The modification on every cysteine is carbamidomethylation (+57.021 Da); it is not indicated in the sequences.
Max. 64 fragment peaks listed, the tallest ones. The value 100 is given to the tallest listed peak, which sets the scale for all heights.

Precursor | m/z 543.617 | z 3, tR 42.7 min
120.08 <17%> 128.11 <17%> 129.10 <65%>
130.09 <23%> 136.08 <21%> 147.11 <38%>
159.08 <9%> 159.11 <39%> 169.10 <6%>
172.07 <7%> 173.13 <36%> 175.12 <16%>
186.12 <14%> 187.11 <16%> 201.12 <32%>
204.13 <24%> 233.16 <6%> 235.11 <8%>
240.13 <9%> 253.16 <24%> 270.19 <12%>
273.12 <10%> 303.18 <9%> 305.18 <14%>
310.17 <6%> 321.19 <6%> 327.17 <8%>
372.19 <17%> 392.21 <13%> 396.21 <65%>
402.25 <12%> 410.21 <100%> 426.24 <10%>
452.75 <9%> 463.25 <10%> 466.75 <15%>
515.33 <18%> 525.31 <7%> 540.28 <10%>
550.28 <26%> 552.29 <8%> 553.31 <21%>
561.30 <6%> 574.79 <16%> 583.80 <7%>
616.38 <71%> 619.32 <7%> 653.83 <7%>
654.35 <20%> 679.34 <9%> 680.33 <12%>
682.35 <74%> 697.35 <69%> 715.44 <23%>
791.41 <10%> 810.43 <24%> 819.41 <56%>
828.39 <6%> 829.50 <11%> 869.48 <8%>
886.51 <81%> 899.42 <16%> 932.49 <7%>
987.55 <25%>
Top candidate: IRPGQ[Deamidated]EHIFSASTGK [95%]
Formula: C71H113N21O23
Calculated mass: 1627.8318 Da
Matched intensity: 57%
Bonds covered: 11 of 14
Measured neutral mass: 1627.829 Da
Stretches of unproven order: I1-R2, P3-Q5
Annotated peaks:
| m/z | ion |
|---|---|
| 120.08 | Imm-F |
| 129.10 | y1-H2O |
| 130.09 | y1-NH3 |
| 147.11 | y1 |
| 159.08 | internal-SA |
| 175.12 | b3-H2O^2 |
| 186.12 | y2-H2O |
| 187.11 | y2-NH3 |
| 204.13 | y2 |
| 235.11 | internal-FS |
| 253.16 | b2-NH3 |
| 270.19 | b2 |
| 305.18 | y3 |
| 392.21 | y4 |
| 410.21 | b7^2 |
| 463.25 | y5 |
| 466.75 | b8^2 |
| 525.31 | a5 |
| 540.28 | b9^2 |
| 550.28 | y6 |
| 553.31 | b5 |
| 574.79 | b10-H2O^2 |
| 583.80 | b10^2 |
| 653.83 | b12-H2O^2 |
| 654.35 | a6 |
| 679.34 | y7-H2O |
| 680.33 | y13^2 |
| 682.35 | b6 |
| 697.35 | y7 |
| 791.41 | a7 |
| 810.43 | y8 |
| 819.41 | b7 |
| 932.49 | b8 |

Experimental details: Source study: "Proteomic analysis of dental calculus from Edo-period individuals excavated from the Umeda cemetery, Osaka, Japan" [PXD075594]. Conditions of this sample: organism: Homo sapiens; material: dental calculus (archaeological). Proteolytic enzyme: trypsin. Spectra were recorded on Q Exactive Plus using HCD fragmentation.